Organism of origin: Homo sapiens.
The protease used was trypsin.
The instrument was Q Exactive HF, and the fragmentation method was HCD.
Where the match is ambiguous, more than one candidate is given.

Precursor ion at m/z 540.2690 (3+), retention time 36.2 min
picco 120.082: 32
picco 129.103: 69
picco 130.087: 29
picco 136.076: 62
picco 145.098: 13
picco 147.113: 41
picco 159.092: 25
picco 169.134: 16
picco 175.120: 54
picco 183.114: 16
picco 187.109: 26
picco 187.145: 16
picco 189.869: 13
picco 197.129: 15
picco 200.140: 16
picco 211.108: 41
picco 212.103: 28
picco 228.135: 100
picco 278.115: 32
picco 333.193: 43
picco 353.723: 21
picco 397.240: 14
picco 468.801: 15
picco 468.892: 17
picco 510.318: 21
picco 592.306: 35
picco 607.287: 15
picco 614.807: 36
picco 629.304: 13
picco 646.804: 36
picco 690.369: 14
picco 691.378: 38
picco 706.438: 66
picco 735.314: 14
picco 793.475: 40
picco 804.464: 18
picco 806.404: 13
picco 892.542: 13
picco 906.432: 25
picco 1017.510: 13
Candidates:
1. VQVPNM(ox)QDKTEWK 99%
Modifications: oxidation on M6
Theoretical neutral mass: 1617.7821 Da
Explained intensity: 42%
Bonds covered: 6 of 12
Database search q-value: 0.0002
Protein match: Splicing factor 3A subunit 1 (SF3A1, Q15459)
Protein positions: 709-721
Organism: Homo sapiens
Observed mass: 1617.785 Da
Order not shown by the fragments: V1-Q2, P4-Q7, K9-E11
Ions assigned: 129.103 y1-H2O, 130.087 y1-NH3, 147.113 y1, 159.092 imm W, 200.140 a2, 211.108 b2-NH3, 228.135 b2, 333.193 y2, 614.807 y10-CH4SO^2, 646.804 y10^2, 691.378 y5, 806.404 y6